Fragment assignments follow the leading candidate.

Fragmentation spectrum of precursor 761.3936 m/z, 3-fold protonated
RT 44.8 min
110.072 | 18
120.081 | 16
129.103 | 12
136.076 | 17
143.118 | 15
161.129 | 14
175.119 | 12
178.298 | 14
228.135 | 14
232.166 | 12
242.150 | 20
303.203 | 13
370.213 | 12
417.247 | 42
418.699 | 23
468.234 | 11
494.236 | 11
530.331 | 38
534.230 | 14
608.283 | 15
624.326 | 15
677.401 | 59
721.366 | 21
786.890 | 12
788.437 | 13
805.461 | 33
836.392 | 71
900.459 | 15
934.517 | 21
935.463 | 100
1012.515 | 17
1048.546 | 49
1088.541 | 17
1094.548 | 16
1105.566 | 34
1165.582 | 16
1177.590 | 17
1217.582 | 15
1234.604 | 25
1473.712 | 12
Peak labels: 935.46 (y9), 836.39 (y8), 1048.55 (y10), 1234.60 (b11), 418.70 (y8^2+), 721.37 (y7), 1177.59 (y11-H2O), 120.08 (F immonium), 1217.58 (b11-NH3), 129.10 (y1-H2O), 370.21 (internal RNV), 468.23 (y9^2+)
Candidate: SVARNVEVTMFIVDSSGQ(+0.98)TLK (tentative, 55%)
Neutral mass: 2281.159 Da

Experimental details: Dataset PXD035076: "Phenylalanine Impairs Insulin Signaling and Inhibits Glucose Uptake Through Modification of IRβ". The analysed material came from Homo sapiens. FLAG-tagged insulin receptor expressed in HepG2 cells, anti-FLAG magnetic bead pulldown, on-bead trypsin digestion; data-dependent LC-MS/MS on Orbitrap Fusion Lumos with HCD, compared against synthetic standard peptides. Conditions of this sample: strain: HepG2; material: cells; genotype: ectopic expression of FLAG-tagged insulin receptor; extract: anti-FLAG immunoprecipitation of insulin receptor, on-bead trypsin digest. Peptides were generated by digestion with trypsin. Precursors were fragmented using HCD; instrument: Orbitrap Fusion Lumos.